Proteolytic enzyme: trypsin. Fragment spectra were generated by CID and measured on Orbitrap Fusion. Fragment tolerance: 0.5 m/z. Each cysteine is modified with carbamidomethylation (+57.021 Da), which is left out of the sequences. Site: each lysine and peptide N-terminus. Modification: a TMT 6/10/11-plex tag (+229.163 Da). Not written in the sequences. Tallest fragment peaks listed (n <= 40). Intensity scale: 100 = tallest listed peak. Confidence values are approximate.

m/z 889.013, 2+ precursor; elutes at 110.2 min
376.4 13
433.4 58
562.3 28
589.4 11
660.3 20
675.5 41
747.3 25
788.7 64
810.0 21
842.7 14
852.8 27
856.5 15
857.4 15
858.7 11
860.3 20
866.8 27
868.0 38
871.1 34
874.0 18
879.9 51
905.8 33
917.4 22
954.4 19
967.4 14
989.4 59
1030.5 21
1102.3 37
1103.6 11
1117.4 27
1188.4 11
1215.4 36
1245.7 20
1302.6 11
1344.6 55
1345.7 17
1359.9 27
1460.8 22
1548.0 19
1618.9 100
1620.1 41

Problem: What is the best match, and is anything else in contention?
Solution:
1. STGGGASLELLEGK 0.99

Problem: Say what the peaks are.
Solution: y1+ = 376.4, y2+ = 433.4, y3+ = 562.3, b5+ = 589.4, b6+ = 660.3, y4+ = 675.5, b7+ = 747.3, y5+ = 788.7, b8+ = 860.3, p-H2O++ = 879.9, y6+ = 917.4, b9+ = 989.4, y7+ = 1030.5, b10+ = 1102.3, y8+ = 1117.4, y9+ = 1188.4, b11+ = 1215.4, y10+ = 1245.7, y11+ = 1302.6, b12+ = 1344.6, b12+ iso1 = 1345.7, y12+ = 1359.9, y13+ = 1460.8